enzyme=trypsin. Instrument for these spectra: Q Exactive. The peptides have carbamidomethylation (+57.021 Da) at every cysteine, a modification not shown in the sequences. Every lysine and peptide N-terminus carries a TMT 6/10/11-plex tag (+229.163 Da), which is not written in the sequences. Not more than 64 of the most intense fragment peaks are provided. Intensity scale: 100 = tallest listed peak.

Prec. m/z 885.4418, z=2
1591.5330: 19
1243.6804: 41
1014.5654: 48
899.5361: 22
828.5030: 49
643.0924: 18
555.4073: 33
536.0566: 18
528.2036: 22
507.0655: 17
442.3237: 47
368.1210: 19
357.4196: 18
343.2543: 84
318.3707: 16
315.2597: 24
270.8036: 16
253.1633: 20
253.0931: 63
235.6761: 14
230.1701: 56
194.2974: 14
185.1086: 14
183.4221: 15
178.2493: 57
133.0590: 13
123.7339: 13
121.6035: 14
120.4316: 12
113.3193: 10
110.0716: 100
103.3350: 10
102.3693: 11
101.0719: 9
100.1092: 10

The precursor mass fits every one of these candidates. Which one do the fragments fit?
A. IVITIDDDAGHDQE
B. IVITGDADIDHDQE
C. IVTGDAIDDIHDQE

Choose B, IVITGDADIDHDQE.

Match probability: 99%
Explained peaks: 110.0716: immonium H, 343.2543: b1, 253.0931: DH internal, 230.1701: whole tag, 828.5030: b6, 1014.5654: b8, 442.3237: b2, 555.4073: b3, 315.2597: a1, 528.2036: y4, 899.5361: b7, 368.1210: DHD internal, 101.0719: immonium Q